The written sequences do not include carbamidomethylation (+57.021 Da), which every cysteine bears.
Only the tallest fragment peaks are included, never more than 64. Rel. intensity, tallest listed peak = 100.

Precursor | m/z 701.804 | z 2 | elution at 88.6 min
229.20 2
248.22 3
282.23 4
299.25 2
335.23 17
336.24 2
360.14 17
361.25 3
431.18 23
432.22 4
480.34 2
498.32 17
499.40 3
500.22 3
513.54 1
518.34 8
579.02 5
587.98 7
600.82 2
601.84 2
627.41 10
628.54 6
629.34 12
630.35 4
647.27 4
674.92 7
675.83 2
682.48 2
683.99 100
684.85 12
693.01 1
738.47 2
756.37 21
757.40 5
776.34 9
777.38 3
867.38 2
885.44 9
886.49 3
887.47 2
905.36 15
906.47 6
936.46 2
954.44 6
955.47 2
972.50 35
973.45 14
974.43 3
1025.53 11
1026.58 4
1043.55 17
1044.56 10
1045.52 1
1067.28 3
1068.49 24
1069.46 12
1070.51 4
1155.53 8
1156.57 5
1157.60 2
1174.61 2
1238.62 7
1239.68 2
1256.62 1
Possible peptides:
1. [Formyl]-SLMASEEEYSTK (confidence 85%)
2. other (confidence 15%)
Modifications: formylation on the N-terminus
Calculated mass: 1401.5970 Da
Neutral mass: 1401.593 Da
Order taken from the database: S1-L2
Interpreted peaks: 229.20 -> b2+, 248.22 -> y2+, 335.23 -> y3+, 360.14 -> b3+, 361.25 -> b3+ iso1, 431.18 -> b4+, 432.22 -> b4+ iso1, 498.32 -> y4+, 499.40 -> y4+ iso1, 518.34 -> b5+, 587.98 -> y10++, 627.41 -> y5+, 628.54 -> y5+ iso1, 629.34 -> b6-H2O+, 630.35 -> b6-H2O+ iso1, 647.27 -> b6+, 756.37 -> y6+, 757.40 -> y6+ iso1, 776.34 -> b7+, 777.38 -> b7+ iso1, 867.38 -> y7-H2O+, 885.44 -> y7+, 886.49 -> y7+ iso1, 905.36 -> b8+, 906.47 -> b8+ iso1, 954.44 -> y8-H2O+, 972.50 -> y8+, 973.45 -> y8+ iso1, 1025.53 -> y9-H2O+, 1043.55 -> y9+, 1044.56 -> y9+ iso1, 1068.49 -> b9+, 1069.46 -> b9+ iso1, 1155.53 -> b10+, 1238.62 -> b11-H2O+, 1239.68 -> b11-H2O+ iso1, 1256.62 -> b11+

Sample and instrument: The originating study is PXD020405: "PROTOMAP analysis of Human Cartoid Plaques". The sample was obtained from Homo sapiens. Sample details: material: carotid atherosclerotic plaque tissue; clinical group: carotid atherosclerosis; method: SDS-PAGE in-gel tryptic digest, label-free LC-MS/MS; fraction: gel band 14. Enzymatic digestion was performed using trypsin. MS/MS fragmentation: CID. Expect fragment mass errors of up to 0.5 m/z.